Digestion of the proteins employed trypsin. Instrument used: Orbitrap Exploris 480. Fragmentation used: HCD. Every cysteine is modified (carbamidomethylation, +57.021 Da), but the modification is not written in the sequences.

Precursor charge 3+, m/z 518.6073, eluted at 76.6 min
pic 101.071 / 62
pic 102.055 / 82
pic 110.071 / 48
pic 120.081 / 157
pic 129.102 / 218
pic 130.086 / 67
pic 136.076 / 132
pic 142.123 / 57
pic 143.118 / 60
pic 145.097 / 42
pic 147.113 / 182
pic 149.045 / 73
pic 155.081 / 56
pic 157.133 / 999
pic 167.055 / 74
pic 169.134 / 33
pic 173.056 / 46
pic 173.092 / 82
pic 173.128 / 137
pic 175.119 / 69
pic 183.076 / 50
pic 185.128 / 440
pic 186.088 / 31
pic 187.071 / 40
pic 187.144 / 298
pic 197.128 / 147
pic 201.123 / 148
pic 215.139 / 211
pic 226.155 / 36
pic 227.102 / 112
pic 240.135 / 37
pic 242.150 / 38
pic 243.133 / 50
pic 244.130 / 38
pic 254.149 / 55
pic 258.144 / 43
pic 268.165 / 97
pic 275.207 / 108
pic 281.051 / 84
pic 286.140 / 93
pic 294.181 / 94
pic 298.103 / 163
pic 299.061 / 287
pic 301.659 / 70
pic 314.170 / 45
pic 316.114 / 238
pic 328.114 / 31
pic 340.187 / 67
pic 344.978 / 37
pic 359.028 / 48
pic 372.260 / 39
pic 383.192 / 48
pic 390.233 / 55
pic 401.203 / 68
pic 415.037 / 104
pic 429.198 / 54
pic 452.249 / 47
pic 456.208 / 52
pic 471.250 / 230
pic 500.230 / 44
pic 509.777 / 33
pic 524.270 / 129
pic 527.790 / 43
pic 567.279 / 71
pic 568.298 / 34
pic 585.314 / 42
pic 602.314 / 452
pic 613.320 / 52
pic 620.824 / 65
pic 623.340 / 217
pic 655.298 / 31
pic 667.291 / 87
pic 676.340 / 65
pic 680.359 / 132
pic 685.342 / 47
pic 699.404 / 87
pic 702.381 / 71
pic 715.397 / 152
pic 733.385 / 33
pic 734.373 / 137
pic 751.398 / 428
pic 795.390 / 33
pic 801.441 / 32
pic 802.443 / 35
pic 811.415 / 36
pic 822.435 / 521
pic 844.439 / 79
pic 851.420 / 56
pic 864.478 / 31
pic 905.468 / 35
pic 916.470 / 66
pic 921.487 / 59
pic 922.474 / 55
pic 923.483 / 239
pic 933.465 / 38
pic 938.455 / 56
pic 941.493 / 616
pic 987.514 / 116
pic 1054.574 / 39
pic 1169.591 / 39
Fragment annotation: imm E (102.055), y1-H2O+ (129.102), y1-NH3+ (130.086), y1+ (147.113), a2+ (157.133), b2+ (185.128), y4-H2O++ (244.130), y2+ (275.207), int EAD-H2O (298.103), y5++ (301.659), b3+ (314.170), int EAD (316.114), int PDD (328.114), int LPE (340.187), y3+ (390.233), int LEAD (429.198), int PDDK (456.208), y8++ (471.250), b5+ (500.230), y9++ (527.790), y10++ (585.314), y5+ (602.314), b6+ (613.320), y11++ (620.824), int PELPDD (667.291), y12-H2O++ (676.340), y12++ (685.342), y6+ (715.397), y13-NH3++ (733.385), y7+ (844.439), y8-H2O+ (923.483), y8+ (941.493), y9+ (1054.574), y10+ (1169.591)
Proposed peptides:
- ALEADLPELPDDKK | 99%
Calculated mass: 1552.7985 Da; Backbone bonds with an ion: 11 of 13; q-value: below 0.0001; Precursor neutral mass: 1552.800 Da
Looks chimeric with: DGLQVTEFK, 2+, precursor 518.77. Ions: b2+ (173.056), b3+ (286.140), y2+ (294.181), y4+ (524.270), y5+ (623.340), y6+ (751.398), y7+ (864.478)